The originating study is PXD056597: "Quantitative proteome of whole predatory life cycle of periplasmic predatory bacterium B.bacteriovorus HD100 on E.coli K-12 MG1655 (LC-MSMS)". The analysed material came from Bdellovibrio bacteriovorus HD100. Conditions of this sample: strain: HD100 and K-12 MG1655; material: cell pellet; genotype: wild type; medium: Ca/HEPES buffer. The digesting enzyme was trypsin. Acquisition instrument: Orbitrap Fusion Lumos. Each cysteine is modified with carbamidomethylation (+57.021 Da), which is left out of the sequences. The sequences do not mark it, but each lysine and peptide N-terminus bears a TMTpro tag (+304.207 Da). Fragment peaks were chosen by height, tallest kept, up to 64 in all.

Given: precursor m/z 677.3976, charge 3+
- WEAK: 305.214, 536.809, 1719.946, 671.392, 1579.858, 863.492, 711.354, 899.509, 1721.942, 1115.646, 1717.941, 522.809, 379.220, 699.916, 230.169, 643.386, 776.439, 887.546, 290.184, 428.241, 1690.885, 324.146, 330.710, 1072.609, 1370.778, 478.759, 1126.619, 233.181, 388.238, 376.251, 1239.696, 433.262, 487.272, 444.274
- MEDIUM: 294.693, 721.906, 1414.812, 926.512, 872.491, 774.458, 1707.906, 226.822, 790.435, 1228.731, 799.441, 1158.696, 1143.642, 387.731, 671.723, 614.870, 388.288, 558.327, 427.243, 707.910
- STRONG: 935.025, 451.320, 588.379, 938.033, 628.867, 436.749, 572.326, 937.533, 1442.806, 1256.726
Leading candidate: AQRPDTVALWHK
Confidence: confident, 99%
Could also be: n/a
Molecular formula: C80[13C]14H150N22[15N]4O23 | Mass error: -0.4 ppm | Cleavages seen: 9 of 11 | Protein: 2-methylcitrate dehydratase (Bd2500, Q6MKA6) | Residues: 374-385 | Taxon: Bdellovibrio bacteriovorus | Precursor neutral mass: 2029.171 Da | Order taken from the database: Q2-R3, P4-D5
Annotation:
  451.320 y(1)+
  588.379 y(2)+
  628.867 b(9)++
  436.749 b(5)++
  572.326 b(8)++
  1442.806 b(10)+
  1256.726 b(9)+
  294.693 y(2)++
  721.906 b(10)++
  1414.812 a(10)+
  872.491 b(5)+
  774.458 y(3)+
  790.435 b(11)++
  1228.731 a(9)+
  1158.696 y(7)+
  1143.642 b(8)+
  387.731 y(3)++
  671.723 precursor-NH3+++
  305.214 cleaved tag
  536.809 b(7)++
  671.392 precursor-H2O+++
  1579.858 b(11)+
  1115.646 a(8)+
  379.220 y(3)-NH3++
  643.386 b(3)-NH3+
  887.546 y(4)+
  324.146 internal WH
  330.710 b(3)++
  1072.609 b(7)+
  1370.778 y(9)+
  478.759 b(6)-NH3++
  1126.619 b(8)-NH3+
  376.251 b(1)+
  1239.696 b(9)-NH3+
  487.272 b(6)++
  444.274 y(4)++